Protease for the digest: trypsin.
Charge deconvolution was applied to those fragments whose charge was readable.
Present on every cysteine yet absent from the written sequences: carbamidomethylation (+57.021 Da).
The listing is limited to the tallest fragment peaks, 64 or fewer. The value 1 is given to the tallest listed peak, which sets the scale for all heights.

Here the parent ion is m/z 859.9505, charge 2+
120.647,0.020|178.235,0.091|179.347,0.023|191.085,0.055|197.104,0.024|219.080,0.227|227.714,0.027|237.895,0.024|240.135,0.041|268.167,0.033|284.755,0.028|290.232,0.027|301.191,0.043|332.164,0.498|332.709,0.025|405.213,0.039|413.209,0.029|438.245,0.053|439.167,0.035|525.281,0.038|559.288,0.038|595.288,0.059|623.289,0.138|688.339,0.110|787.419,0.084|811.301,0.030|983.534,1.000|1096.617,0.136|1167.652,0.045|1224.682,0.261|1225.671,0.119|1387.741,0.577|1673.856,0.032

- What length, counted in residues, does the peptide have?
  16 residues in total.

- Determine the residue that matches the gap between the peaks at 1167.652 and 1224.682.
  The step is 57.030; glycine (G) has residue mass 57.021 and matches it.

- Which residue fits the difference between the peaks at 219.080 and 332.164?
  They sit 113.084 apart, and that matches leucine or isoleucine (L/I) (residue mass 113.084).

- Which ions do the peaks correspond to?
  301.191 -> y(3); 438.245 -> y(4); 525.281 -> y(5); 688.339 -> y(6); 787.419 -> y(7); 983.534 -> y(9); 1096.617 -> y(10); 1167.652 -> y(11); 1224.682 -> y(12); 1387.741 -> y(13); 219.080 -> b(2); 332.164 -> b(3); 623.289 -> b(6); 268.167 -> b(3)-CH4SO; 559.288 -> b(6)-CH4SO; 191.085 -> a(2); 405.213 -> internal AIYG

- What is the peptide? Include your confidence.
  M(+15.99)AIYGAIPVVYSHGPK
Chance of being right: 99%

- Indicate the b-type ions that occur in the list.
  b2, b3 and b6.

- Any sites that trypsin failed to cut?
  Zero.

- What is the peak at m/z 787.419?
  At m/z 787.419 the ion is y(7), which denotes the last 7 residues (VYSHGPK), charge 1+.

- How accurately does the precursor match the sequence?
  Calc. m/z 859.9504, error +0.2 ppm.